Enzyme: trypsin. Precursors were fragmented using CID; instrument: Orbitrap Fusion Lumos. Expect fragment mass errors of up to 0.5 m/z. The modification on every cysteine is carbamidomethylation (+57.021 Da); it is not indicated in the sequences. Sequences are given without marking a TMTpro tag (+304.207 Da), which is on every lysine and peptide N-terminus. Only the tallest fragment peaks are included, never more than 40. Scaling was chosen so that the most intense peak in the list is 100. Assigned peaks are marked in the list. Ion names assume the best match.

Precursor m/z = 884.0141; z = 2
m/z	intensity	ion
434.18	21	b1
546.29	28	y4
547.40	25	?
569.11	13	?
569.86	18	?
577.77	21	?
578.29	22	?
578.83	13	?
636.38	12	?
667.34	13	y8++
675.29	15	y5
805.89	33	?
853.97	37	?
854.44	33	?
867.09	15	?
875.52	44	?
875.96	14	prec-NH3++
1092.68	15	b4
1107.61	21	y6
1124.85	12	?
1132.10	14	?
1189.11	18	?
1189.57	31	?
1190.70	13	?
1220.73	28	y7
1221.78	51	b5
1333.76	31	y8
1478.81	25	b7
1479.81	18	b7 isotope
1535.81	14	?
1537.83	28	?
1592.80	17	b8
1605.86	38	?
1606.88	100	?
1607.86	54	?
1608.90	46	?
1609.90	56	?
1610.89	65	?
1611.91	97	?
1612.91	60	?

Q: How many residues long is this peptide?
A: It has 9 residues.

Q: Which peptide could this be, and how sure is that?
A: EILKEQENR
Probability correct: 99%
Not ruled out: none found

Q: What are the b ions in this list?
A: b1, b4, b5, b7 and b8.